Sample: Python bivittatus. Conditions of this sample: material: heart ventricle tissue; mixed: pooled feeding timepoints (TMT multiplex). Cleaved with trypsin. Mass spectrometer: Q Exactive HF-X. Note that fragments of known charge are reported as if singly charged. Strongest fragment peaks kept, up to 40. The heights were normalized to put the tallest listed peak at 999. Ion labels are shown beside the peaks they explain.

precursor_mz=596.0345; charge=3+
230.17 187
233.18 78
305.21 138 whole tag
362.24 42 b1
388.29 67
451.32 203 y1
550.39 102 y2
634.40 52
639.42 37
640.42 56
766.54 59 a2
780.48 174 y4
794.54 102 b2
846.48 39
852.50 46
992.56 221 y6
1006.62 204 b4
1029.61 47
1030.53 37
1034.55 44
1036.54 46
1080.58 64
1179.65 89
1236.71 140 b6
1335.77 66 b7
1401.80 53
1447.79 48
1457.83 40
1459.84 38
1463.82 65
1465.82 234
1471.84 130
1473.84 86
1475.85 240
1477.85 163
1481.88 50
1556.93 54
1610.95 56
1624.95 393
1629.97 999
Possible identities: {"[TMTpro]-GK[TMTpro]PDTEVK[TMTpro]": "firm"}
Modified residues: a TMTpro tag on the N-terminus, a TMTpro tag on K2 and a TMTpro tag on K8 | Calculated monoisotopic mass: 1785.0818 Da | Precursor mass error: -0.1 ppm | Intensity explained: 29% | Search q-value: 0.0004 | Organism: Python bivittatus | Residues whose order the peaks leave open: P3-D4, T5-E6